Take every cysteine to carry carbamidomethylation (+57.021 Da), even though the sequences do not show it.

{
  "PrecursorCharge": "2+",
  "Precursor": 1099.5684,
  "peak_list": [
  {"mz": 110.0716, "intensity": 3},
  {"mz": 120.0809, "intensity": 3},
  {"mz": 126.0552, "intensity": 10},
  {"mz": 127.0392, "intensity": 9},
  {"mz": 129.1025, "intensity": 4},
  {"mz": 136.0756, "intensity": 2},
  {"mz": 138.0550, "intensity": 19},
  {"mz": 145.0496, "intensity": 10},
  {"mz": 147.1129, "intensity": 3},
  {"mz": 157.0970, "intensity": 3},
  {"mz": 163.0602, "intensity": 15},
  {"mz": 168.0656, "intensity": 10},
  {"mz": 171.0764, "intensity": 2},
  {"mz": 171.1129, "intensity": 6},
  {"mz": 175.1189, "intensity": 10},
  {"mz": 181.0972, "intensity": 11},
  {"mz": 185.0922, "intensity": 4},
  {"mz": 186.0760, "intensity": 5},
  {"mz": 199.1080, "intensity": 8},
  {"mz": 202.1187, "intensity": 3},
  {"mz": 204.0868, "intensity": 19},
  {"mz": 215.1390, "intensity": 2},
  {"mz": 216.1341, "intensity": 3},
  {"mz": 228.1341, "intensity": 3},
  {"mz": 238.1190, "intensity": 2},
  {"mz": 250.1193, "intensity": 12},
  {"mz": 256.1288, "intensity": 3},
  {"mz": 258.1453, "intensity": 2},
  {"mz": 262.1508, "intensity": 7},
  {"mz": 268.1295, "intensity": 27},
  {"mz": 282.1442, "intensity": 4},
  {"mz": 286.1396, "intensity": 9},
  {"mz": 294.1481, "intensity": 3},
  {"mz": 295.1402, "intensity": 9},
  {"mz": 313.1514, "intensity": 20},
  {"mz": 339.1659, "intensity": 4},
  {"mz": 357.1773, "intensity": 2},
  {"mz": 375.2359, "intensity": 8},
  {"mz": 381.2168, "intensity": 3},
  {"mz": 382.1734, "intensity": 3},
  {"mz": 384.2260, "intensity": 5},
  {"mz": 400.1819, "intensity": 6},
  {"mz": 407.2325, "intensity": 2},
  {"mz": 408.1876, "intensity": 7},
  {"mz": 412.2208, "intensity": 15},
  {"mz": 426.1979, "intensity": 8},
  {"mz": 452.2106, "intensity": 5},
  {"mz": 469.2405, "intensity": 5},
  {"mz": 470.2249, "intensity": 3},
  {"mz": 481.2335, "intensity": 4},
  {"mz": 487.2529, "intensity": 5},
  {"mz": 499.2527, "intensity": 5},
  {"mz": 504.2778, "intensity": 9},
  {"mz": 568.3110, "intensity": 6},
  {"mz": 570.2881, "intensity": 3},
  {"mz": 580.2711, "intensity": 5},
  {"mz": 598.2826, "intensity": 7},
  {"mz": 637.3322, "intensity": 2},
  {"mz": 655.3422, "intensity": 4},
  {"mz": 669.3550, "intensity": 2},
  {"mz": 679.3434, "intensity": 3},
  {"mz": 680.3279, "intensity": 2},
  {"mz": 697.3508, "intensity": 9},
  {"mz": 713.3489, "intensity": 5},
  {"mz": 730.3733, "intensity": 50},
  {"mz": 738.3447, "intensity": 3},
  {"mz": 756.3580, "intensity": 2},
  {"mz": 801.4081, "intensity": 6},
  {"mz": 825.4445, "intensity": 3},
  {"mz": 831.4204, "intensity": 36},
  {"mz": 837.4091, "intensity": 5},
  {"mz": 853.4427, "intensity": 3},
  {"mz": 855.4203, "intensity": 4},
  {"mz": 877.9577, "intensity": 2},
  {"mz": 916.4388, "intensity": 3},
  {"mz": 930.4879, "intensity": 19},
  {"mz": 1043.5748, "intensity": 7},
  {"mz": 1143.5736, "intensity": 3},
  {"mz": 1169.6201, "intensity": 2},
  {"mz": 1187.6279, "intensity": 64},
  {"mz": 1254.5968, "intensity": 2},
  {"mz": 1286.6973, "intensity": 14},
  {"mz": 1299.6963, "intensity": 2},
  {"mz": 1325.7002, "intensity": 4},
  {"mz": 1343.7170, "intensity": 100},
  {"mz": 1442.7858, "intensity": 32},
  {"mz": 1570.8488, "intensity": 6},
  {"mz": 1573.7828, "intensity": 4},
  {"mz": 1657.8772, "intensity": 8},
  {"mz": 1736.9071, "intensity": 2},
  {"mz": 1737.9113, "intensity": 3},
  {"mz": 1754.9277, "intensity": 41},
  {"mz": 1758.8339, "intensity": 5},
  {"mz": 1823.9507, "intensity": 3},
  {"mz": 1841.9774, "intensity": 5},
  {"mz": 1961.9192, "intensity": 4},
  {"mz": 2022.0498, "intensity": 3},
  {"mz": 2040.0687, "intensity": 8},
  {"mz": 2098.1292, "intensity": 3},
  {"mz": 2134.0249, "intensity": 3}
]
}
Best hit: SAPTSPSQVGVSGLVTPEELSR (confident, 99%)
Chemical formula: C93H156N26O35 | Calculated mass: 2197.1226 Da | Mass error: -0.2 ppm | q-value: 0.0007 | Precursor neutral mass: 2197.122 Da | Order not fixed by the main ion series: S1-A2, S12-G13, P17-E18
Peak labels: 175.1189: y1; 262.1508: y2; 375.2359: y3; 504.2778: y4; 730.3733: y6; 831.4204: y7; 930.4879: y8; 1043.5748: y9; 1187.6279: y11; 1286.6973: y12; 1343.7170: y13; 1442.7858: y14; 1570.8488: y15; 1657.8772: y16; 1754.9277: y17; 1841.9774: y18; 2040.0687: y20; 256.1288: b3; 357.1773: b4; 756.3580: b8; 855.4203: b9; 487.2529: y4-NH3; 713.3489: y6-NH3; 1169.6201: y11-H2O; 1325.7002: y13-H2O; 1736.9071: y17-H2O; 1737.9113: y17-NH3; 1823.9507: y18-H2O; 2022.0498: y20-H2O; 238.1190: b3-H2O; 339.1659: b4-H2O; 426.1979: b5-H2O; 738.3447: b8-H2O; 837.4091: b9-H2O; 228.1341: a3; 129.1025: internal-VG-CO; 157.0970: internal-VG; 171.1129: internal-GL; 181.0972: internal-PT-H2O; 185.0922: internal-SP; 199.1080: internal-PT; 258.1453: internal-SGL; 268.1295: internal-PTS-H2O; 286.1396: internal-PTS; 295.1402: internal-PSQ-H2O; 313.1514: internal-PSQ; 384.2260: internal-QVGV; 400.1819: internal-SPSQ; 412.2208: internal-PSQV; 469.2405: internal-PSQVG; 470.2249: internal-PTSPS; 568.3110: internal-PSQVGV; 598.2826: internal-PTSPSQ

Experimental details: Organisms in this study: Spodoptera frugiperda and Trichoplusia ni. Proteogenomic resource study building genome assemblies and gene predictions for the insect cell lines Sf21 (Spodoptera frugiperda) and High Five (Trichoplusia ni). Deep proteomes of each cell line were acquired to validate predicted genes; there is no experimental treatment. The peptides result from digestion with trypsin. These are deconvoluted peaks, so an ion of higher charge, the precursor included, can appear at its 1+ m/z.